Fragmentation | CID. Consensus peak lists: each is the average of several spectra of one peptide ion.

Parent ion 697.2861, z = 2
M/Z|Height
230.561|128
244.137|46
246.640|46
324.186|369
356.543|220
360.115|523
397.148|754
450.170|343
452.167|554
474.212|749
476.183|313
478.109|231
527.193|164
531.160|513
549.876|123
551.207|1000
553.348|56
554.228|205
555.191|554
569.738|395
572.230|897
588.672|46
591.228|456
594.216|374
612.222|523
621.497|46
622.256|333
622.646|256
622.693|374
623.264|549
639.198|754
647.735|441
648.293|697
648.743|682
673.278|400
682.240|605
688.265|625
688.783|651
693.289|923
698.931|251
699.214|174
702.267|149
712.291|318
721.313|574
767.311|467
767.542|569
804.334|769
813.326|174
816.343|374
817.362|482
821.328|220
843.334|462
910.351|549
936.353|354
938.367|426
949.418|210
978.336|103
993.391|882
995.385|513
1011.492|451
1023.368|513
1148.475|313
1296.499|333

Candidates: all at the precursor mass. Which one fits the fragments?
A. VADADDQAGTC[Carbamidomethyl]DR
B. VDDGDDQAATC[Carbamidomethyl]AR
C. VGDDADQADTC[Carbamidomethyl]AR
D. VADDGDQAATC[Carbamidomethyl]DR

Answer: D

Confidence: very strong
Annotated peaks:
551.207 → y4
693.289 → y6
993.391 → y9
804.334 → y7-NH3
688.783 → precursor-NH3²⁺
688.265 → precursor-H2O²⁺
555.191 → b6-H2O
612.222 → y11²⁺
843.334 → b9
647.735 → y12²⁺
936.353 → y8
450.170 → y3
622.256 → y5
821.328 → y7